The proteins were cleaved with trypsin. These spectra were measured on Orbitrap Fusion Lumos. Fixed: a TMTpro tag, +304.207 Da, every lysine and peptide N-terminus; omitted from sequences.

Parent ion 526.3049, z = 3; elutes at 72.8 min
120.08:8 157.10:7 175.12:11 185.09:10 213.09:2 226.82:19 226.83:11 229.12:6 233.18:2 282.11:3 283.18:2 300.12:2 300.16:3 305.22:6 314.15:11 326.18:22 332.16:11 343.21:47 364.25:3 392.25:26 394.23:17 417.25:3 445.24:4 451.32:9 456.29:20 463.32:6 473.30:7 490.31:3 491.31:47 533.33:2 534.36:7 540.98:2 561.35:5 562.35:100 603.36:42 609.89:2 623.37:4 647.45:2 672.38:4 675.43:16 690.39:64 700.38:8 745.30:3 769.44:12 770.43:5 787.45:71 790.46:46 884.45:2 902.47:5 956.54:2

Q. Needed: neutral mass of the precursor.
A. From (m/z − 1.00728) × 3 we get 1575.893 Da.

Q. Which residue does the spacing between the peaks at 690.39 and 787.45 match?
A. Here the gap is 97.06, a match for proline (P) with its residue mass of 97.05.

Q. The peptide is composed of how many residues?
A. 12 residues in total.

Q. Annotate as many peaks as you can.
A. 175.12 = y1 +R; 343.21 = y3 +PA; 456.29 = y4 +I; 603.36 = y5 +F; 690.39 = y6 +S; 787.45 = y7 +P; 394.23 = y7(2+); 902.47 = y8 +D; 392.25 = b1 +S; 491.31 = b2 +V; 562.35 = b3 +A; 675.43 = b4 +L; 790.46 = b5 +D; 326.18 = y3-NH3; 672.38 = y6-H2O; 769.44 = y7-H2O; 884.45 = y8-H2O; 473.30 = b2-H2O; 956.54 = b7-H2O; 364.25 = a1; 463.32 = a2; 534.36 = a3; 157.10 = PS-CO internal; 185.09 = PS internal; 213.09 = DP internal; 229.12 = LD internal; 282.11 = DPS-H2O internal; 300.12 = DPS internal; 300.16 = ALD internal; 314.15 = PSF-H2O internal; 332.16 = PSF internal; 445.24 = PSFI internal; 120.08 = F immonium; 305.22 = whole tag

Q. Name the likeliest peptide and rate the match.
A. SVALDPSFIPAR (high)

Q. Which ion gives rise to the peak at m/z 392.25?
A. For m/z 392.25, the assignment is b1: the first residue (S), charge 1+.

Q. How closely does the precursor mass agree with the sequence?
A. Calculation gives m/z 526.3055, hence an error of -1.1 ppm.

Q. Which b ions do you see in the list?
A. b1, b2, b3, b4 and b5.